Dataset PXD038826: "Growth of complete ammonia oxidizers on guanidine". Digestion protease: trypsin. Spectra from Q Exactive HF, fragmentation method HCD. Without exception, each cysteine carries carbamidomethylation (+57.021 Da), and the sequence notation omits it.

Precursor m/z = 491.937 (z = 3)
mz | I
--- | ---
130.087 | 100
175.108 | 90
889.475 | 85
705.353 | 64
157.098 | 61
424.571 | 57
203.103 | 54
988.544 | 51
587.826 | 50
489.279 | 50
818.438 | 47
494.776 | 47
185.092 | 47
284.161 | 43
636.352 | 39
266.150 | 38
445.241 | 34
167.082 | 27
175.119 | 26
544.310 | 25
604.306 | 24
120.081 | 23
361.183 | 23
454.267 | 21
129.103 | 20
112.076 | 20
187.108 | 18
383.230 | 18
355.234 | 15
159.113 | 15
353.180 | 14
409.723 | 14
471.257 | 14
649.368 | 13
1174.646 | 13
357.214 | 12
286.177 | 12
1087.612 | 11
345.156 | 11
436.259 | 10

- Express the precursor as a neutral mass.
  In daltons, 1472.789, from (m/z − 1.00728) × 3.

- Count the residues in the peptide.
  Its length is 14 residues.

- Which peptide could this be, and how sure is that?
  TTPSVVAITDKGER, 99%

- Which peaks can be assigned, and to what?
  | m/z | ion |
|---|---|
| 159.113 | int SV-CO |
| 175.108 | a2 |
| 175.119 | y1 |
| 185.092 | b2-H2O |
| 187.108 | int SV |
| 203.103 | b2 |
| 266.150 | int PSV-H2O |
| 284.161 | int PSV |
| 286.177 | int SVV |
| 353.180 | y6^2 |
| 357.214 | int SVVA |
| 361.183 | y3 |
| 383.230 | int PSVV |
| 409.723 | y7^2 |
| 424.571 | y12^3 |
| 445.241 | y8^2 |
| 454.267 | int PSVVA |
| 489.279 | y4 |
| 494.776 | y9^2 |
| 544.310 | y10^2 |
| 587.826 | y11^2 |
| 604.306 | y5 |
| 636.352 | y12^2 |
| 705.353 | y6 |
| 818.438 | y7 |
| 889.475 | y8 |
| 988.544 | y9 |
| 1087.612 | y10 |
| 1174.646 | y11 |